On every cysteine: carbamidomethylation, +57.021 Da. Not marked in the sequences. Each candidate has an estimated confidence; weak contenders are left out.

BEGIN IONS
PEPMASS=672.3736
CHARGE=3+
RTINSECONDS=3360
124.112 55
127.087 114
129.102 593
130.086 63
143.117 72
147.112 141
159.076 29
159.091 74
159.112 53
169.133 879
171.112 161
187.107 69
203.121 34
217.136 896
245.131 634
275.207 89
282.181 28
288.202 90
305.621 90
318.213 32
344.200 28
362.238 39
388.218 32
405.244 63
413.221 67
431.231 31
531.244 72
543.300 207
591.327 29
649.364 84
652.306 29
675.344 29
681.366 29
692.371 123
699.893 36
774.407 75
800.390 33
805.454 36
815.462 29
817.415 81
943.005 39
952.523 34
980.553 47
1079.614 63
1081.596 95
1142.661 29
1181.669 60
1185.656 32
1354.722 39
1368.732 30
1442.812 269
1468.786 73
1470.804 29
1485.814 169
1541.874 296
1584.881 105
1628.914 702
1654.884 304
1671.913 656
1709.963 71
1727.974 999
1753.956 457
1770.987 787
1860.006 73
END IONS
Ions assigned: a2 217.136; y16 1770.987; y15 1671.913; b2 245.131; y1-H2O 129.102; y16-NH3 1753.956; y15-NH3 1654.884; y13 1485.814; y1 147.112; y5 692.371; y14 1584.881; imm W 159.091; y13-NH3 1468.786; VS internal 187.107; b4-H2O 413.221; y1-NH3 130.086; y3 405.244; VS-CO internal 159.112; y17-NH3++ 943.005; y6 805.454; y12++ 699.893; y2 318.213; y3-NH3 388.218; y10 1185.656; b4 431.231; y5-NH3 675.344; y4 591.327; b3 344.200
Best candidate: LMVSVSGRPSPVITWSK[Carbamyl]K
Conf.: toss-up
Could also be: none
Neutral mass: 2014.099 Da

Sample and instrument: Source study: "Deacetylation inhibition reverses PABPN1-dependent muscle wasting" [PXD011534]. The sample under study is from Mus musculus. Conditions of this sample: genotype: PABPN1 knockdown (shRNA); extract: acetyl-lysine peptide enrichment. Digestion of the proteins employed trypsin. Data were collected on Q Exactive.